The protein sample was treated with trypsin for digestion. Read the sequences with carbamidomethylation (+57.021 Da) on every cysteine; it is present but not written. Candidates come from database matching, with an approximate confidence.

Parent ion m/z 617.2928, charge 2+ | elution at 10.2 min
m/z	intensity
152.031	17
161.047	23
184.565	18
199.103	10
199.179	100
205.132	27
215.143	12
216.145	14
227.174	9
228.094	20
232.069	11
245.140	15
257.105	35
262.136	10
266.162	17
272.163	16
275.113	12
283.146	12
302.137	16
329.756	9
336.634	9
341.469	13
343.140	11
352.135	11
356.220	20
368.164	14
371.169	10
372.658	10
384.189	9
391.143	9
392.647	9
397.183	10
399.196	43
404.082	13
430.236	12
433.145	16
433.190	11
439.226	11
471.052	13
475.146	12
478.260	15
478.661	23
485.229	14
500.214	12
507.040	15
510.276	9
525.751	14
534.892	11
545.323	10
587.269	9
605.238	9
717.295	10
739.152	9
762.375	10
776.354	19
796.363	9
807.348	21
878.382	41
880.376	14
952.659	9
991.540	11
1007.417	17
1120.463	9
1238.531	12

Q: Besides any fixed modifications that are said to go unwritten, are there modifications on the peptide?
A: The answer is no.

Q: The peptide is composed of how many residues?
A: The peptide has 10 residues.

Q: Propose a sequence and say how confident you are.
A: LLEACTFHKD (0.98)

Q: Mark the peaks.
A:
- a2, 199.18
- b2, 227.17
- y2, 262.14
- b3, 356.22
- y3, 399.20
- y6, 807.35
- y7, 878.38
- y8, 1007.42

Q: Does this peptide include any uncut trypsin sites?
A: The chain stayed uncut after K9, which makes 1.

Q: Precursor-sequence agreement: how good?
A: Calculated m/z 617.3003 implies an error of -12.1 ppm.